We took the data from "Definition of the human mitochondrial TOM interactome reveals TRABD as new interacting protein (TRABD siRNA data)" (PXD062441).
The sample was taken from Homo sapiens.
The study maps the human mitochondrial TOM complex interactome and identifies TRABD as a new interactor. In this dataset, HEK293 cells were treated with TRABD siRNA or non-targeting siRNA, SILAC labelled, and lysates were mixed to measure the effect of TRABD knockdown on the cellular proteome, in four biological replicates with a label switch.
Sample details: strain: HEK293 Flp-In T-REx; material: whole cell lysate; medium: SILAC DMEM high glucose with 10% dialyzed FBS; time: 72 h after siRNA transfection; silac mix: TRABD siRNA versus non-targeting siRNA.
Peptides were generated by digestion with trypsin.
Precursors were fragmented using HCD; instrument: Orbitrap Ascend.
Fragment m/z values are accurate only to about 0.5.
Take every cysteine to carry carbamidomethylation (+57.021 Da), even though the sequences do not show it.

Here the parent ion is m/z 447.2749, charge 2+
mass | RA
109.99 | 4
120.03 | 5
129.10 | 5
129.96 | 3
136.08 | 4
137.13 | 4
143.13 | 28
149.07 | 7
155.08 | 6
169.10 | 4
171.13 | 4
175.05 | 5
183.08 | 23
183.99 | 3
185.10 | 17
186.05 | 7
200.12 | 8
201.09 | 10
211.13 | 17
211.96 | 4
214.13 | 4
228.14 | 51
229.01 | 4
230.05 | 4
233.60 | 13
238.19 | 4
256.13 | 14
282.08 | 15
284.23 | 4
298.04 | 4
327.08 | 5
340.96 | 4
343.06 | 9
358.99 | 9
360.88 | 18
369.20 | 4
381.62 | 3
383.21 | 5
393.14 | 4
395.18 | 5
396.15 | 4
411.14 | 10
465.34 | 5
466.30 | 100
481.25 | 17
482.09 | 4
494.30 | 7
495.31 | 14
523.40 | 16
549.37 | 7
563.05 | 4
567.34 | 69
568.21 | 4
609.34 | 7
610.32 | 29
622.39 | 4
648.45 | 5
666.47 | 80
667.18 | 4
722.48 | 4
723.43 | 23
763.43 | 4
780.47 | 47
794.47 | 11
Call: LNVTPLAR(+10)
Certainty: very high
Chemical formula: C33[13C]6H70N8[15N]4O11 | Calculated monoisotopic mass: 892.5370 Da | Explained intensity: 55% | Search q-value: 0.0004 | Organism: Homo sapiens | Observed mass: 892.535 Da | Order taken from the database: none
Assignments: y1 (185.10); a2 (200.12); b2-NH3 (211.13); b2 (228.14); y4^2 (233.60); y2-H2O (238.19); y2 (256.13); y3 (369.20); b4-NH3 (411.14); y4 (466.30); y5-H2O (549.37); y5 (567.34); y5 13C (568.21); y6-H2O (648.45); y6 (666.47); y7-NH3 (763.43); y7 (780.47)